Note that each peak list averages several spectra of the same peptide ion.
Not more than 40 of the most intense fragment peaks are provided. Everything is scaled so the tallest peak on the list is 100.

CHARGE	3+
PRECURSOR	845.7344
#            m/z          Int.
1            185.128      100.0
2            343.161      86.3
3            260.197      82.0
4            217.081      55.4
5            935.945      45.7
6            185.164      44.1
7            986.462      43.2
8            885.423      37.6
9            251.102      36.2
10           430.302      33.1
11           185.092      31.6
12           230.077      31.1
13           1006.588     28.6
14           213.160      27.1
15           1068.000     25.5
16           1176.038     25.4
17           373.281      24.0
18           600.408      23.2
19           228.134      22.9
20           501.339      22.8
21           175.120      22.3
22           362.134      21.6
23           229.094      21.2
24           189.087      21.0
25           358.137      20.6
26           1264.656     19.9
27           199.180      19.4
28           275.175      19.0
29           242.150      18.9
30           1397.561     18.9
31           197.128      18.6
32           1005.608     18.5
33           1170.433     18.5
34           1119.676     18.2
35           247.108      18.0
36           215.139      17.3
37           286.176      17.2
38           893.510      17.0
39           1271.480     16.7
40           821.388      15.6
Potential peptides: {"AITDYTTGAFDDYDRDDVAGLLK": "near certain, 99%"}
Formula: C111H167N27O41
Calculated mass: 2534.1813 Da
Matched intensity: 63%
Stretches of unproven order: A1-I2, G8-A9, F10-D12, Y13-D17, L22-K23
Marked peaks: 185.128 [b2] | 189.087 [internal TD-CO] | 197.128 [internal IT-H2O] | 215.139 [internal IT] | 217.081 [internal TD] | 228.134 [internal VAG] | 242.150 [internal AGL] | 260.197 [y2] | 286.176 [b3] | 343.161 [internal DVAG] | 373.281 [y3] | 430.302 [y4] | 501.339 [y5] | 600.408 [y6] | 821.388 [y14^2+] | 885.423 [y16^2+] | 935.945 [y17^2+] | 986.462 [y18^2+] | 1068.000 [y19^2+] | 1176.038 [y21^2+] | 1264.656 [y11]

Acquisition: Sample source (organism): Escherichia coli. Frag. method: HCD.